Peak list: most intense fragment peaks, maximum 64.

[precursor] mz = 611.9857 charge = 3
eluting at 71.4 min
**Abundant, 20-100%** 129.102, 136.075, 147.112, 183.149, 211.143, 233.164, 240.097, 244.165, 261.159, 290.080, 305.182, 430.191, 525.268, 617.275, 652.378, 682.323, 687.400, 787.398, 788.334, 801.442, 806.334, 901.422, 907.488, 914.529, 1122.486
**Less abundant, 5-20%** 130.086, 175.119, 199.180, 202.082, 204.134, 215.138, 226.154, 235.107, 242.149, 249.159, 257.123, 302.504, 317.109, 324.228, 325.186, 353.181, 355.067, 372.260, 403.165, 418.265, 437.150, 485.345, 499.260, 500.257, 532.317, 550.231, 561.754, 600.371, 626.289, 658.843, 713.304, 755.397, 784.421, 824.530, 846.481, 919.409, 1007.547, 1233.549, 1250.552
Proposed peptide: LFPLIQC[Carbamidomethyl]M[Oxidation]YPHLTGK, probability 99%
PTMs: carbamidomethylation on C7 and oxidation on M8
Chemical formula: C85H132N20O21S2
Calculated mass: 1832.9317 Da
Matched intensity: 39%
Bonds covered: 9 of 14
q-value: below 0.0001
From protein: Polyadenylate-binding protein (100113726, A0A7M7J6Q0)
Organism: Nasonia vitripennis
Order not shown by the fragments: L1-F2, P3-L4, C7-Y9, P10-H11
Peak assignments:
- y1, 147.112
- y2, 204.134
- y3, 305.182
- y4, 418.265
- y6, 652.378
- y9, 1122.486
- y9++, 561.754
- y10, 1250.552
- y11++, 682.323
- y13++, 787.398
- y13+++, 525.268
- b2, 261.159
- y1-H2O, 129.102
- y1-NH3, 130.086
- y10-NH3, 1233.549
- y10-NH3++, 617.275
- y13-CH4SO++, 755.397
- a2, 233.164
- internal-PLI, 324.228
- Imm-Y, 136.075
Probable second peptide in the scan: QQIFC[Carbamidomethyl]ELLNSDLKPK, 3+, precursor 611.66. Ions: y2 244.165, b2 257.123, y3 372.260, y4 485.345, y5 600.371, y6 687.400, y7 801.442, y8 914.529

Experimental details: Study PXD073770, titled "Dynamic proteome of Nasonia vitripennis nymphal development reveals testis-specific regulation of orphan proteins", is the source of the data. The specimen is from Nasonia vitripennis. Proteolysis was carried out with trypsin. The experiment used Q Exactive HF as its mass spectrometer.